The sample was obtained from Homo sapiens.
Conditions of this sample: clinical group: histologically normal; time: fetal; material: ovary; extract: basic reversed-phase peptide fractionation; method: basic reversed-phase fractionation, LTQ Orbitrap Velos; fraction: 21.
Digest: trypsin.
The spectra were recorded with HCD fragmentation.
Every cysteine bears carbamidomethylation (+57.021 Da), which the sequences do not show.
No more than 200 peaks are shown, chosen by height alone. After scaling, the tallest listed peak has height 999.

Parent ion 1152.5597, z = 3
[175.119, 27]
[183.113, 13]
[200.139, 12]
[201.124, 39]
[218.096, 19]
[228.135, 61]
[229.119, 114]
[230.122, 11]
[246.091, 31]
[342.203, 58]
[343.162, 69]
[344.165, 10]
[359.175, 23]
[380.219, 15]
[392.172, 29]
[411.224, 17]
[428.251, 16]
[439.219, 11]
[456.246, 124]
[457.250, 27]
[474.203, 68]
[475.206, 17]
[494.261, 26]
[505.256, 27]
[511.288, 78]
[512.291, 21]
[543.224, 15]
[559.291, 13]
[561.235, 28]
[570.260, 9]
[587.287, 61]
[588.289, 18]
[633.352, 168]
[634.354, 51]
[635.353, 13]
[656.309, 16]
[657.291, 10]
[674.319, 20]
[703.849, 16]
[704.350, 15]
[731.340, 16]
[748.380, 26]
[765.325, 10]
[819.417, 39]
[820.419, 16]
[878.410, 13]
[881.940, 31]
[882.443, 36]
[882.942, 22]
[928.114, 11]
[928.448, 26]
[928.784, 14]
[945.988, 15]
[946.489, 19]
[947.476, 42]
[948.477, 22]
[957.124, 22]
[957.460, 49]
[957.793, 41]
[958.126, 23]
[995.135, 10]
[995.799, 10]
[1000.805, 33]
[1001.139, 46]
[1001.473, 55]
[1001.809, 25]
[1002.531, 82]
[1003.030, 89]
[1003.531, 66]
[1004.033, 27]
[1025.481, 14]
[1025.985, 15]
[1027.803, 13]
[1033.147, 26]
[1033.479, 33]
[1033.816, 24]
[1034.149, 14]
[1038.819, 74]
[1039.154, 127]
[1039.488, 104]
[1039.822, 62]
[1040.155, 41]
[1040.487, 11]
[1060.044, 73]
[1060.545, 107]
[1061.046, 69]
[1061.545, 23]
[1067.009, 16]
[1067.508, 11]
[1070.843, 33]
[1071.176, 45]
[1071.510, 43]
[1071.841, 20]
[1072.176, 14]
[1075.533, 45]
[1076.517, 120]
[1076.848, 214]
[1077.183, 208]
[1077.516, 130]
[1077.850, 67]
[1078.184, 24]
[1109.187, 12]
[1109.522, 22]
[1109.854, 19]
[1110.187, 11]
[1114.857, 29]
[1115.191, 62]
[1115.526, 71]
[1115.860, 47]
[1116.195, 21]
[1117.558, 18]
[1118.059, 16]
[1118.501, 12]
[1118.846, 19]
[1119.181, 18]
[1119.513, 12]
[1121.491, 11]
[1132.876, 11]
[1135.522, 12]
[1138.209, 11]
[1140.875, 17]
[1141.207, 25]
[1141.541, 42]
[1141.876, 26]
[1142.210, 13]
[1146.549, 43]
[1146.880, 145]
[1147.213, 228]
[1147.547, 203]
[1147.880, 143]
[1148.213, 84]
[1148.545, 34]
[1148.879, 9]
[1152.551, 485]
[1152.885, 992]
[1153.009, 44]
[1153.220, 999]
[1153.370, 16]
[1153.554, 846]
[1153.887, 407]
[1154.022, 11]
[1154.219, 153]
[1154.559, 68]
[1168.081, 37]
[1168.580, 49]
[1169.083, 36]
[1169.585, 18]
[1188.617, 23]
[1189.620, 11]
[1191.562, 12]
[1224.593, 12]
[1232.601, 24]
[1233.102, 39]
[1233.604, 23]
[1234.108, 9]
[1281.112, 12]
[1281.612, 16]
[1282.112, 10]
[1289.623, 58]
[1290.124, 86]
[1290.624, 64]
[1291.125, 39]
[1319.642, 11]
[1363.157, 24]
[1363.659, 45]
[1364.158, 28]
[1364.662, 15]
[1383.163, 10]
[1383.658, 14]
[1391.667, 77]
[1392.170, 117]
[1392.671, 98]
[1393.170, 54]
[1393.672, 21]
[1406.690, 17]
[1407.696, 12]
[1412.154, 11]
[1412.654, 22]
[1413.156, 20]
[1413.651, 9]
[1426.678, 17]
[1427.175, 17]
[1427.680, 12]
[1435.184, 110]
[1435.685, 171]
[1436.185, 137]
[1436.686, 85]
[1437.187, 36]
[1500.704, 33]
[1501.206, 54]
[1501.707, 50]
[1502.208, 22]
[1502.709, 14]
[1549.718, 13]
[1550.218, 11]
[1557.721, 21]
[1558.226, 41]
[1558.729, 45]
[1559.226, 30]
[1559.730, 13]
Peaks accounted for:
| m/z | ion |
|---|---|
| 175.119 | y1 |
| 200.139 | int(IN-28) |
| 201.124 | a2 |
| 218.096 | int(NM-28) |
| 228.135 | int(IN) |
| 229.119 | b2 |
| 230.122 | b2 isotope |
| 246.091 | int(NM) |
| 342.203 | b3 |
| 343.162 | int(DIN) |
| 344.165 | int(DIN) isotope |
| 359.175 | int(INM) |
| 392.172 | y3 |
| 428.251 | a4 |
| 439.219 | b4-17 |
| 456.246 | b4 |
| 457.250 | b4 isotope |
| 474.203 | int(DINM) |
| 475.206 | int(DINM) isotope |
| 505.256 | y4 |
| 559.291 | a5 |
| 570.260 | b5-17 |
| 587.287 | b5 |
| 588.289 | b5 isotope |
| 633.352 | y5 |
| 634.354 | y5 isotope |
| 635.353 | y5 2nd isotope |
| 656.309 | b6-18 |
| 657.291 | b6-17 |
| 674.319 | b6 |
| 703.849 | y12^2 |
| 704.350 | y12^2 isotope |
| 731.340 | b7 |
| 748.380 | y6 |
| 819.417 | y7 |
| 820.419 | y7 isotope |
| 878.410 | b8 |
| 881.940 | y15^2 |
| 882.443 | y15^2 isotope |
| 882.942 | y15^2 2nd isotope |
| 945.988 | y16^2 |
| 946.489 | y16^2 isotope |
| 947.476 | y8 |
| 948.477 | y8 isotope |
| 1002.531 | y17^2 |
| 1003.030 | y17^2 isotope |
| 1003.531 | y17^2 2nd isotope |
| 1004.033 | y17^2 3rd isotope |
| 1025.481 | b18^2 |
| 1025.985 | b18^2 isotope |
| 1038.819 | y27^3 |
| 1039.154 | y27^3 isotope |
| 1039.488 | y27^3 2nd isotope |
| 1039.822 | y27^3 3rd isotope |
| 1060.044 | y18^2 |
| 1060.545 | y18^2 isotope |
| 1061.046 | y18^2 2nd isotope |
| 1061.545 | y18^2 3rd isotope |
| 1075.533 | y9 |
| 1076.517 | y28^3 |
| 1076.848 | y28^3 isotope |
| 1077.183 | y28^3 2nd isotope |
| 1077.516 | y28^3 3rd isotope |
| 1114.857 | y29^3 |
| 1115.191 | y29^3 isotope |
| 1115.526 | y29^3 2nd isotope |
| 1115.860 | y29^3 3rd isotope |
| 1117.558 | y19^2 |
| 1118.059 | y19^2 isotope |
| 1121.491 | b10 |
| 1146.549 | parent-18^3 |
| 1146.880 | parent-17^3 |
| 1147.213 | parent-17^3 isotope |
| 1147.547 | parent-17^3 2nd isotope |
| 1147.880 | parent-17^3 3rd isotope |
| 1152.551 | parent^3 |
| 1152.885 | parent^3 isotope |
| 1153.220 | parent^3 2nd isotope |
| 1153.554 | parent^3 3rd isotope |
| 1168.081 | y20^2 |
| 1168.580 | y20^2 isotope |
| 1169.083 | y20^2 2nd isotope |
| 1169.585 | y20^2 3rd isotope |
| 1188.617 | y10 |
| 1189.620 | y10 isotope |
| 1232.601 | y21^2 |
| 1233.102 | y21^2 isotope |
| 1233.604 | y21^2 2nd isotope |
| 1234.108 | y21^2 3rd isotope |
| 1281.112 | y22-17^2 |
| 1281.612 | y22-17^2 isotope |
| 1282.112 | y22-17^2 2nd isotope |
| 1289.623 | y22^2 |
| 1290.124 | y22^2 isotope |
| 1290.624 | y22^2 2nd isotope |
| 1291.125 | y22^2 3rd isotope |
| 1363.157 | y23^2 |
| 1363.659 | y23^2 isotope |
| 1364.158 | y23^2 2nd isotope |
| 1364.662 | y23^2 3rd isotope |
| 1383.163 | y24-17^2 |
| 1383.658 | y24-17^2 isotope |
| 1391.667 | y24^2 |
| 1392.170 | y24^2 isotope |
| 1392.671 | y24^2 2nd isotope |
| 1393.170 | y24^2 3rd isotope |
| 1406.690 | y12 |
| 1407.696 | y12 isotope |
| 1412.154 | b25^2 |
| 1412.654 | b25^2 isotope |
| 1413.156 | b25^2 2nd isotope |
| 1413.651 | b25^2 3rd isotope |
| 1426.678 | y25-17^2 |
| 1427.175 | y25-17^2 isotope |
| 1427.680 | y25-17^2 2nd isotope |
| 1435.184 | y25^2 |
| 1435.685 | y25^2 isotope |
| 1436.185 | y25^2 2nd isotope |
| 1436.686 | y25^2 3rd isotope |
| 1500.704 | y26^2 |
| 1501.206 | y26^2 isotope |
| 1501.707 | y26^2 2nd isotope |
| 1502.208 | y26^2 3rd isotope |
| 1557.721 | y27^2 |
| 1558.226 | y27^2 isotope |
| 1558.729 | y27^2 2nd isotope |
| 1559.226 | y27^2 3rd isotope |
Top candidate: IDINMSGFNETDDLKRAESMLQQADKLGCR, 99%
Formula: C142H235N43O51S3; Share of listed intensity explained: 81%; Species: Homo sapiens